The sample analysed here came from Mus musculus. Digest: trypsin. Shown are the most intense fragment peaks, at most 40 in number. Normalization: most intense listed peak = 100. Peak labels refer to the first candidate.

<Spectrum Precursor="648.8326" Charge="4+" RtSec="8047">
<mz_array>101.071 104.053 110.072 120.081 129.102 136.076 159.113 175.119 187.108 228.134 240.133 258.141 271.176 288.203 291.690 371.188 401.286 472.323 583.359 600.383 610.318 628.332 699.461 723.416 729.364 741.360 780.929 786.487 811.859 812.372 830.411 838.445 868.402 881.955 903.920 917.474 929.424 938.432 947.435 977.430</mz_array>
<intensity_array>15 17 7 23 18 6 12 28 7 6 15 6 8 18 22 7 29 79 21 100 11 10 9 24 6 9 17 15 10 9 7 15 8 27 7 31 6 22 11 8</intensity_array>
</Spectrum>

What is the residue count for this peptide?
Peptide length = 23 residues.

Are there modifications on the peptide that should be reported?
No, nothing to report.

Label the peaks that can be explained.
[(101.071, "imm Q"), (104.053, "imm M"), (120.081, "imm F"), (159.113, "internal-SV-CO"), (175.119, "y1"), (187.108, "internal-SV"), (228.134, "internal-VQ"), (240.133, "b2-H2O"), (258.141, "b2"), (271.176, "y2-NH3"), (288.203, "y2"), (371.188, "b6-H2O^2"), (401.286, "y3"), (472.323, "y4"), (583.359, "y5-NH3"), (600.383, "y5"), (610.318, "b5-H2O"), (628.332, "b5"), (723.416, "y13^2"), (741.360, "b6-H2O"), (780.929, "y14^2"), (786.487, "y7"), (811.859, "b14^2"), (830.411, "b7"), (838.445, "y15^2"), (868.402, "b15^2"), (881.955, "y16^2"), (903.920, "b16^2"), (917.474, "y17^2"), (938.432, "b17-H2O^2"), (947.435, "b17^2")]

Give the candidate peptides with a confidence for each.
#1 EKEQLMASDDFGRDLASVQALLR (0.99)

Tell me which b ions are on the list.
b2, b5, b7, b14, b15, b16 and b17.

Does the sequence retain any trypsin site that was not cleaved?
2, on the C-terminal side of K2 and R13.

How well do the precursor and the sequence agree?
The expected m/z is 648.8326, making the error 0.0 ppm.

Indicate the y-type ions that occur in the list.
y1, y2, y3, y4, y5, y7, y13, y14, y15, y16 and y17.